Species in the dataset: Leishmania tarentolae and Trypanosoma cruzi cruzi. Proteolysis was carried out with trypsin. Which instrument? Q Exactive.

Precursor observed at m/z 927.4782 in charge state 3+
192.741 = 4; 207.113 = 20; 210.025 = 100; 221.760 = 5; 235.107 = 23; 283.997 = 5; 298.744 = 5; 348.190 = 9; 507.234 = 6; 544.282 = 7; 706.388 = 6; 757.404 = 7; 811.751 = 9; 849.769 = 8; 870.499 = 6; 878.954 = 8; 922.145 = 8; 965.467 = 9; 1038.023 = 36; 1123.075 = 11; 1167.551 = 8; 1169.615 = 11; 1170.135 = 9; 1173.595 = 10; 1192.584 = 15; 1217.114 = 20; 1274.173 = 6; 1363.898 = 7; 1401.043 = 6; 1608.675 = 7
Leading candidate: SFLSTGLPKEAYTGSEWREMLHLK, fairly high
Bond coverage: 6 of 23
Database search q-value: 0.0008
Stretches of unproven order: S1-F2, G6-L7, P8-L21, H22-K24
Labelled peaks: 1038.023 = y17 2+, 1123.075 = y19 2+, 1173.595 = y20 2+, 1217.114 = y21 2+, 811.751 = y21 3+, 235.107 = b2, 348.190 = b3, 1192.584 = b21 2+, 207.113 = a2